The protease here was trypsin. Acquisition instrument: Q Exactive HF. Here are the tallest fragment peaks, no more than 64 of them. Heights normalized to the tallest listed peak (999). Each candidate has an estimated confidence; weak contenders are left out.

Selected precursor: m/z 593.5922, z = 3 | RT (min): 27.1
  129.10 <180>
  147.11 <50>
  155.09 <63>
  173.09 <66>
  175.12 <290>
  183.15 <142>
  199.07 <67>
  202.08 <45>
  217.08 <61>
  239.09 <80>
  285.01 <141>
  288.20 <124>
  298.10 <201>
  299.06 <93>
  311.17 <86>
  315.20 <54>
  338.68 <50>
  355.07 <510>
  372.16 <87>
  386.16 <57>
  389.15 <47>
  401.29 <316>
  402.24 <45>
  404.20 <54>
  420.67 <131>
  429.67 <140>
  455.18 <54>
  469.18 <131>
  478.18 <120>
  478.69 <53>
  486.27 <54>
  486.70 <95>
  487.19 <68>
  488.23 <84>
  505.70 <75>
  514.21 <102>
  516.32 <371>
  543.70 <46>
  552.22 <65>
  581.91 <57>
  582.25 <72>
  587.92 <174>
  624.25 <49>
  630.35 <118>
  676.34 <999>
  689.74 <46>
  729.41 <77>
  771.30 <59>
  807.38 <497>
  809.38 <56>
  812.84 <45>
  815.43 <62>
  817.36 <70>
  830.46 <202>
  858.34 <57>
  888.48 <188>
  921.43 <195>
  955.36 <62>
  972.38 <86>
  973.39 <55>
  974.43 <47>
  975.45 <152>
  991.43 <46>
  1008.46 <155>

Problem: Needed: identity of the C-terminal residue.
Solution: Arginine, R.

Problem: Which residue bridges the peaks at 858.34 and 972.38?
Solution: Taking the difference yields 114.04, in agreement with asparagine (N), residue mass 114.04.

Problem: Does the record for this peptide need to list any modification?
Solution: Yes, report carbamidomethylation on C2 and carbamidomethylation on C10.

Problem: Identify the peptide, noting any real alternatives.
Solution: HC(cam)KSEESNMC(cam)DLLR
Probability correct: 99%
Also possible: none in contention

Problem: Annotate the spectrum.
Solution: {"175.12": "y1", "199.07": "int SE-H2O", "202.08": "int SN", "217.08": "int SE", "288.20": "y2", "298.10": "b2", "338.68": "y5²⁺", "386.16": "b6²⁺", "389.15": "int C(cam)DL", "401.29": "y3", "404.20": "y6²⁺", "420.67": "b7-H2O²⁺", "429.67": "b7²⁺", "478.18": "b8-NH3²⁺", "486.70": "b8²⁺", "516.32": "y4", "543.70": "b9-NH3²⁺", "552.22": "b9²⁺", "587.92": "precursor-NH3³⁺", "624.25": "b5-H2O", "676.34": "y5", "689.74": "b11²⁺", "771.30": "b6", "807.38": "y6", "812.84": "y13-NH3²⁺", "858.34": "b7", "921.43": "y7", "955.36": "b8-NH3", "972.38": "b8", "991.43": "y8-NH3", "1008.46": "y8"}
Probable co-eluting peptide: EAGVTVVESPAK (2+), giving y1 147.11, y3 315.20, y4 402.24, y6 630.35, y7 729.41, y8 830.46